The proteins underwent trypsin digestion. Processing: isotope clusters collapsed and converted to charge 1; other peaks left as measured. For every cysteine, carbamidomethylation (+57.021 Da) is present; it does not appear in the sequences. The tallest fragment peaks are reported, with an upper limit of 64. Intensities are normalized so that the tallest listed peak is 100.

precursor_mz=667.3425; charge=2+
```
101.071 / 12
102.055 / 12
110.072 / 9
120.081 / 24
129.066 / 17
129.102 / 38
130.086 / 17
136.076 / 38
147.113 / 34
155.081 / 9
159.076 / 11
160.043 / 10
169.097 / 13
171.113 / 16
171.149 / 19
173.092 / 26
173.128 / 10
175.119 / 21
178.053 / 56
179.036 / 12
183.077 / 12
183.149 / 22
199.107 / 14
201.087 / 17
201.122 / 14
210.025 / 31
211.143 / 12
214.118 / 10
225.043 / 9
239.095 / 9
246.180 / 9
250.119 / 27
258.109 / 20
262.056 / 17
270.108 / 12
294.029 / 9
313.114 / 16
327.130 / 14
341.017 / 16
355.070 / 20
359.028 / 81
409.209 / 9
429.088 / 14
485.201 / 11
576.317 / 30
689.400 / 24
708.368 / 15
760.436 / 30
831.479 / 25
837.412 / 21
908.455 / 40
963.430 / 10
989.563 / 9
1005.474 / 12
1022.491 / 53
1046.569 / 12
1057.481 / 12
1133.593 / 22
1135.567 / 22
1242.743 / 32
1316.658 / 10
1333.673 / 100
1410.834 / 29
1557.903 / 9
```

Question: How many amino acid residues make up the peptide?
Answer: The peptide is 11 residues long.

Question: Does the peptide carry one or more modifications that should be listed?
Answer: The answer is no.

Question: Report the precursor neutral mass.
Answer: 1332.670 Da. Working: subtract the proton mass 1.00728 from the m/z, then multiply by 2.

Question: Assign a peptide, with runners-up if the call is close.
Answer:
  TPLNAELEQYR 0.99

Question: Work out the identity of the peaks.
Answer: y1 at 175.119; y5 at 708.368; y6 at 837.412; y7 at 908.455; y8 at 1022.491; y9 at 1135.567; b2 at 199.107; y8-NH3 at 1005.474; b4-NH3 at 409.209; a2 at 171.113; precursor at 1333.673; imm Q at 101.071; imm E at 102.055; imm Y at 136.076

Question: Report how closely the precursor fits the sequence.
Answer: We calculate m/z 667.3410, so the error is +2.3 ppm.

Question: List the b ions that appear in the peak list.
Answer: b2.